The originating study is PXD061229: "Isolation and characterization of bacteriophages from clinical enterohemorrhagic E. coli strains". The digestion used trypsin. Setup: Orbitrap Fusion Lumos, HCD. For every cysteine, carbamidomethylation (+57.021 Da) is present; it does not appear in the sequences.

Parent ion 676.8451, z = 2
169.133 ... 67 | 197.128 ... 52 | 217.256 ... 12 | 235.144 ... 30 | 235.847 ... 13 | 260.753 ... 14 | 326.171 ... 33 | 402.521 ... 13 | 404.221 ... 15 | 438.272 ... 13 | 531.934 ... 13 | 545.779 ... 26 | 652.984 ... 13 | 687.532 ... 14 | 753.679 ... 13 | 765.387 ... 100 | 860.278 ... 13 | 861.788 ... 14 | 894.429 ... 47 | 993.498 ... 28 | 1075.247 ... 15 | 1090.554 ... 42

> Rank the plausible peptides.
YVPVEPYTTQR
Confidence: 99%

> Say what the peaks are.
ion	m/z
y6	765.387
internal-VP-28	169.133
internal-VP	197.128
y7	894.429
y9	1090.554
internal-PVE	326.171
a2	235.144
y8	993.498
y9^2	545.779
y3	404.221

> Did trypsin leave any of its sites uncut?
No missed sites.

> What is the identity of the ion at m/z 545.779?
The ion y9^2 accounts for m/z 545.779: the last 9 residues (PVEPYTTQR), charge 2+.